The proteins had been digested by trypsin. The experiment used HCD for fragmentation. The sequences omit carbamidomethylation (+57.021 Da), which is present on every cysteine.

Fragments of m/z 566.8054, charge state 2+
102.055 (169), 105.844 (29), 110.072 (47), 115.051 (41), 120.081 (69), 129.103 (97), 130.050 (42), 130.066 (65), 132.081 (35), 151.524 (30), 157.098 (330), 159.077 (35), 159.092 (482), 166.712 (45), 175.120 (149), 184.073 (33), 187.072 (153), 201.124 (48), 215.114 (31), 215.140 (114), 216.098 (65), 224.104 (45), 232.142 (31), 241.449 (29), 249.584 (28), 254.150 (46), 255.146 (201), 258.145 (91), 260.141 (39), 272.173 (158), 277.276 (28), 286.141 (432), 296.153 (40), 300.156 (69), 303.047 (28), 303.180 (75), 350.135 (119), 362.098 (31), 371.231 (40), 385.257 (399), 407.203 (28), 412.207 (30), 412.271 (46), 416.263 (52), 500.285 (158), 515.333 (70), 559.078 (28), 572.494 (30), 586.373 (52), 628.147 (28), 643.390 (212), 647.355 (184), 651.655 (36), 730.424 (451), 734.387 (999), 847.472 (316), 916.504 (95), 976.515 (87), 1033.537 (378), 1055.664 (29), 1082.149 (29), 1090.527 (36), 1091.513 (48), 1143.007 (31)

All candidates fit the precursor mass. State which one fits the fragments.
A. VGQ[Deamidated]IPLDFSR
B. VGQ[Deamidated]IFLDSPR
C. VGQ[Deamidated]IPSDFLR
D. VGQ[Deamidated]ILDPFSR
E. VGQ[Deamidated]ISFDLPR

(E)
Matched b and y ions per candidate: 7 for A, 8 for B, 7 for C, 7 for D and 11 for E.

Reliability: secure, 99%
Fragment ions: 120.081 [immonium F], 129.103 [a(2)], 157.098 [b(2)], 159.077 [internal GQ[Deamidated]-CO], 175.120 [y(1)], 187.072 [internal GQ[Deamidated]], 201.124 [internal IS], 255.146 [y(2)-NH3], 258.145 [a(3)], 272.173 [y(2)], 286.141 [b(3)], 300.156 [internal GQ[Deamidated]I], 350.135 [internal SFD], 385.257 [y(3)], 500.285 [y(4)], 647.355 [y(5)], 734.387 [y(6)], 847.472 [y(7)], 976.515 [y(8)], 1033.537 [y(9)]